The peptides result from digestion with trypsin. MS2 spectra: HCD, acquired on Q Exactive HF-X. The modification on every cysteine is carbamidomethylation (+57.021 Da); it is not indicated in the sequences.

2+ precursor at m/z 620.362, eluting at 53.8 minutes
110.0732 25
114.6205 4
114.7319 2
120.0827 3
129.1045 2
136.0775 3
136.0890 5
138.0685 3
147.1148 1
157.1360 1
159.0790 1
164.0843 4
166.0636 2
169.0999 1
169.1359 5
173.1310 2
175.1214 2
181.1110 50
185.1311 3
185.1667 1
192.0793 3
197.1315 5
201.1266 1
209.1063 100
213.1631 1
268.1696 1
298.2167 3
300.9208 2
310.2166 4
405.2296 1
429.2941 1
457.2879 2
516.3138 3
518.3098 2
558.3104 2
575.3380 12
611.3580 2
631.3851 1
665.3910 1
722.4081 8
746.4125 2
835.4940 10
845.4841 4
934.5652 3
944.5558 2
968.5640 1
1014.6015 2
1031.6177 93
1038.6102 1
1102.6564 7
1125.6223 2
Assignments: 175.1214 y1, 575.3380 y5, 722.4081 y6, 835.4940 y7, 934.5652 y8, 1031.6177 y9, 516.3138 y9²⁺, 1102.6564 y10, 209.1063 b2, 405.2296 b4, 665.3910 b6, 558.3104 y5-NH3, 181.1110 a2, 611.3580 precursor-H2O²⁺, 169.0999 AP internal, 169.1359 PV-CO internal, 185.1667 VL-CO internal, 197.1315 PV internal, 213.1631 VL internal, 268.1696 APV internal, 310.2166 PVL internal, 457.2879 PVLF internal, 110.0732 imm. H, 120.0827 imm. F
Candidate peptides: {"HAPVLFPFVGR": "almost certain"}
Modified residues: none
Chemical formula: C61H90N16O12
Matched intensity: 85%
Backbone bonds with an ion: 7 of 10